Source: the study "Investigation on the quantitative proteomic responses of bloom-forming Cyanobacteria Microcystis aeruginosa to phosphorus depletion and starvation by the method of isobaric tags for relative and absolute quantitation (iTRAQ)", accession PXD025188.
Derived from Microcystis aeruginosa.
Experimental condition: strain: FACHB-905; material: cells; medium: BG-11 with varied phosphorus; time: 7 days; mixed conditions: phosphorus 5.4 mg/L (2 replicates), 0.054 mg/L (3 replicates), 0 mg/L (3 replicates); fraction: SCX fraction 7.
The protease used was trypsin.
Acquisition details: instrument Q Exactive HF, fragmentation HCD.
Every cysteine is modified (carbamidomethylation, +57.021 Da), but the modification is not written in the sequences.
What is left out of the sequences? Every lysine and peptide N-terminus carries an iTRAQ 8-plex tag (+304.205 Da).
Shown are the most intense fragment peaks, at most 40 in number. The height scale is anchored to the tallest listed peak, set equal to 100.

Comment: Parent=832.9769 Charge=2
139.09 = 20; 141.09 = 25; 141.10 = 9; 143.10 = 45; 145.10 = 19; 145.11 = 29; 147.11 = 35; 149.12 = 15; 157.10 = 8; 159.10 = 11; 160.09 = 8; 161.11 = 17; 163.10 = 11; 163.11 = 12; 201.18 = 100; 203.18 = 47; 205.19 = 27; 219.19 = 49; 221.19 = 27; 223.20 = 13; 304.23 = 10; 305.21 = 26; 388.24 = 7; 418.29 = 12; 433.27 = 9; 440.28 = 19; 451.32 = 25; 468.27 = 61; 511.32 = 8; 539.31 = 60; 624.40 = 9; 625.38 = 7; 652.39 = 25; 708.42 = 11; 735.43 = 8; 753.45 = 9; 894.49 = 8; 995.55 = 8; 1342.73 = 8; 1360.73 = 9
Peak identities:
m/z 451.32: y1
m/z 625.38: y3
m/z 468.27: b1
m/z 539.31: b2
m/z 652.39: b3
m/z 708.42: y4-18
m/z 894.49: y5-18
m/z 995.55: y6-18
m/z 735.43: b4-18
m/z 440.28: a1
m/z 511.32: a2
m/z 624.40: a3
m/z 305.21: cleaved tag
Suggested sequence: YAITWTSSK (99%)
Modifications: only the fixed ones | Chemical formula: C63[13C]14H121N17[15N]2O21 | Monoisotopic mass: 1663.9395 Da | Error: -0.1 ppm | Matched intensity: 32% | Bond coverage: 5 of 8 | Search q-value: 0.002 | From protein: Photosystem I reaction center subunit II (psaD, B0JH00) | Location: 28-36 | Neutral mass: 1663.939 Da